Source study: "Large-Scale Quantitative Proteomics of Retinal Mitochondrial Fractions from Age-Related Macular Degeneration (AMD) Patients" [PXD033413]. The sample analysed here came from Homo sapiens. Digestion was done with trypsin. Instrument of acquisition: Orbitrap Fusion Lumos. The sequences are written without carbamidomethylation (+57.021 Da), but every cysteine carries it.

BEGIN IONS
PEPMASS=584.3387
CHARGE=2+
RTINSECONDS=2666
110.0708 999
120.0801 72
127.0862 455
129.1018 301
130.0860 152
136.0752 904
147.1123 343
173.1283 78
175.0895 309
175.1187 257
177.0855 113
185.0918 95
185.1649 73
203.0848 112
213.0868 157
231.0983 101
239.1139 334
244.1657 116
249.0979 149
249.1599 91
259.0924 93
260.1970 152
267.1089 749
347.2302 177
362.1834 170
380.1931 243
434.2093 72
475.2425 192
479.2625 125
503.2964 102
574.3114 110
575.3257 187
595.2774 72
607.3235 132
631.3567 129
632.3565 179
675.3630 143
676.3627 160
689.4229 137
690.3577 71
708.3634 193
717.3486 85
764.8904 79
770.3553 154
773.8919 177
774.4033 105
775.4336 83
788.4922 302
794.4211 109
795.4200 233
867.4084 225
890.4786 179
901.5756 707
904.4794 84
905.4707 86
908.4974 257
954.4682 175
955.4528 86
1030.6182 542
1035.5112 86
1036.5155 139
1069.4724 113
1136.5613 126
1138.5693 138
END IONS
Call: HEIVQTLSLK (secure)
Elemental formula: C52H90N14O16
Theoretical neutral mass: 1166.6659 Da
Matched intensity: 49%
Bonds covered: 9 of 9
From protein: Methanethiol oxidase (SELENBP1, Q13228)
Species: Homo sapiens
Neutral mass: 1166.663 Da
Peak identities: y(1)+ (147.1123), y(2)+ (260.1970), y(3)+ (347.2302), y(6)+ (689.4229), y(7)+ (788.4922), y(8)+ (901.5756), y(9)+ (1030.6182), b(2)+ (267.1089), b(3)+ (380.1931), b(4)+ (479.2625), b(5)+ (607.3235), b(6)+ (708.3634), b(8)+ (908.4974), y(1)-H2O+ (129.1018), y(1)-NH3+ (130.0860), b(2)-H2O+ (249.0979), b(3)-H2O+ (362.1834), b(6)-H2O+ (690.3577), b(8)-H2O+ (890.4786), a(2)+ (239.1139), imm H (110.0708)